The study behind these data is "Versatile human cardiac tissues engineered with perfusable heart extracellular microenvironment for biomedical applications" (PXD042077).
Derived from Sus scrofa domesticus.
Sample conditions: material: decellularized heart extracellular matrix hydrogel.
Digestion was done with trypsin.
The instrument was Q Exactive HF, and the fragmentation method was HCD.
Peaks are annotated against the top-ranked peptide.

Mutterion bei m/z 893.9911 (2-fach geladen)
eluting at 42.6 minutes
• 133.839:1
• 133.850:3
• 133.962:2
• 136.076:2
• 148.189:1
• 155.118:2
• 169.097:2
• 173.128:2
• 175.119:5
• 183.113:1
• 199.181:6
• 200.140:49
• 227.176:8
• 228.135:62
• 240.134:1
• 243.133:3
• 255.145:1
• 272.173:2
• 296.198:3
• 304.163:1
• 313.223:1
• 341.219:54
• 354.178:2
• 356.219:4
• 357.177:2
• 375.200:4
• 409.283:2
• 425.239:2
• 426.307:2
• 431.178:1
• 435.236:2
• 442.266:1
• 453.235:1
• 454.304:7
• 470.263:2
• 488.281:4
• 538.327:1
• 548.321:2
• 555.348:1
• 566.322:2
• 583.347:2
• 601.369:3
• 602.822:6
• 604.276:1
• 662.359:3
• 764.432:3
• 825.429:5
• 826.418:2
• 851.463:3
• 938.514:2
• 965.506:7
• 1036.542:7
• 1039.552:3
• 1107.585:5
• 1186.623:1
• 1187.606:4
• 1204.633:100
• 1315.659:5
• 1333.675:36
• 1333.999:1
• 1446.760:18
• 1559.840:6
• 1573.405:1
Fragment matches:
imm Y	136.076
internal PA	169.097
y1	175.119
internal LL-CO	199.181
a2	200.140
internal LL	227.176
b2	228.135
internal PAA	240.134
internal IE	243.133
y2	304.163
a3	313.223
b3	341.219
internal PAAN	354.178
internal LIE	356.219
y3	375.200
a4	426.307
b4	454.304
y4	488.281
a5	555.348
b5	583.347
y5	601.369
y11++	602.822
internal PAANSY	604.276
y6	764.432
y7	851.463
y8	965.506
y9	1036.542
y10	1107.585
b11	1186.623
y11-NH3	1187.606
y11	1204.633
y12-H2O	1315.659
y12	1333.675
y13	1446.760
y14	1559.840
Call: [Carbamidomethyl]-GLLIEPAANSYLLAER
Est. probability: 0.65
Competing matches: something else (0.35)